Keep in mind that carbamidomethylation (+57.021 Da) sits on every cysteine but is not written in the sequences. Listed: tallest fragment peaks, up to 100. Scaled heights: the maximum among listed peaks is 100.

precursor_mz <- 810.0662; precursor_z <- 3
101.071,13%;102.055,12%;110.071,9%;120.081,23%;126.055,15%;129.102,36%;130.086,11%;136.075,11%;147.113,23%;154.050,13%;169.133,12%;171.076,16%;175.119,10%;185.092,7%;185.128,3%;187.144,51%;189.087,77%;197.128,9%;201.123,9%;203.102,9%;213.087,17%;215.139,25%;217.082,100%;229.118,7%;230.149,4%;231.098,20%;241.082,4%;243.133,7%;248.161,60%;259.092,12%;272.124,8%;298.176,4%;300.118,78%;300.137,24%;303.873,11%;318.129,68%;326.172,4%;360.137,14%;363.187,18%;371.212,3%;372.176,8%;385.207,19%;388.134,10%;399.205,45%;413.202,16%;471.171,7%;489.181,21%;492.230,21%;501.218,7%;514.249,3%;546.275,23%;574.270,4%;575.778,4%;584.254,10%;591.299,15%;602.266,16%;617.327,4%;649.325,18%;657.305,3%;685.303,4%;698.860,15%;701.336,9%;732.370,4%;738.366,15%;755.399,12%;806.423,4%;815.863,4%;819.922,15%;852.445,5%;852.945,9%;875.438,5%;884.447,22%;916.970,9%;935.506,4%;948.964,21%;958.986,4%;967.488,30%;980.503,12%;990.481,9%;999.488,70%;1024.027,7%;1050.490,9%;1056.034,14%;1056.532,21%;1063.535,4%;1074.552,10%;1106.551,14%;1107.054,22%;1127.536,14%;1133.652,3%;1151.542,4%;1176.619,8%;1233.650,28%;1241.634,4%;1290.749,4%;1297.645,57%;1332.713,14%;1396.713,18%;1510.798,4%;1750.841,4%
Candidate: SETITEEELVGLM[Oxidation]NKFVEDTK - 99%
Formula: C104H170N24O40S | Calculated mass: 2427.1727 Da | Precursor mass error: +1.7 ppm | Bond coverage: 17 of 20 | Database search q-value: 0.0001 | Source protein: Carbonyl reductase [NADPH] 1 (CBR1, P16152) | Position in protein: 160-180 | Order taken from the database: S1-E2, G11-L12, N14-K15
Labelled peaks: 217.08 -> b2; 300.12 -> b3-H2O; 189.09 -> a2; 999.49 -> y17++; 318.13 -> b3; 248.16 -> y2; 1297.65 -> y11; 187.14 -> int TI-CO; 129.10 -> y1-H2O; 967.49 -> y17-CH4SO++; 1233.65 -> y11-CH4SO; 215.14 -> int TI; 147.11 -> y1; 120.08 -> immonium F; 884.45 -> y15++; 1107.05 -> y19++ M+1; 1056.53 -> y18++ M+1; 489.18 -> int TEEE; 492.23 -> y4; 948.96 -> y16++; 231.10 -> int ET; 1396.71 -> y12; 363.19 -> y3; 649.33 -> y11++; 213.09 -> int ET-H2O; 413.20 -> b4-H2O; 819.92 -> y14++; 698.86 -> y12++; 738.37 -> y6; 591.30 -> y5; 1056.03 -> y18++; 1106.55 -> y19++; 360.14 -> int TEE; 1332.71 -> y12-CH4SO; 1127.54 -> y9; 102.06 -> immonium E; 980.50 -> y8; 259.09 -> int EE; 755.40 -> y13++; 130.09 -> y1-NH3; 388.13 -> int EEE; 1074.55 -> y19-CH4SO++; 990.48 -> y17-H2O++; 916.97 -> y16-CH4SO++; 201.12 -> int VE-CO; 852.95 -> y15-CH4SO++ M+1; 203.10 -> int ET-CO; 197.13 -> int TI-H2O; 372.18 -> int EEL; 1176.62 -> y10-CH4SO; 229.12 -> int VE; 501.22 -> int EEEL; 243.13 -> int EL; 1024.03 -> y18-CH4SO++; 875.44 -> y15-H2O++; 852.45 -> y15-CH4SO++; 574.27 -> y5-NH3; 1750.84 -> y15-NH3; 230.15 -> y2-H2O; 1063.54 -> y9-CH4SO; 241.08 -> int EE-H2O; 617.33 -> y11-CH4SO++; 514.25 -> b5-H2O

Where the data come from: The sample comes from Homo sapiens. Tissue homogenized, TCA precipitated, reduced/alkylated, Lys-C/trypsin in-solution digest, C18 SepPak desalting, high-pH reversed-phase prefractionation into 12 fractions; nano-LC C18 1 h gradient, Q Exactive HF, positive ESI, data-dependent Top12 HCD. Proteins were subjected to digestion with trypsin. Fragmentation mode: HCD.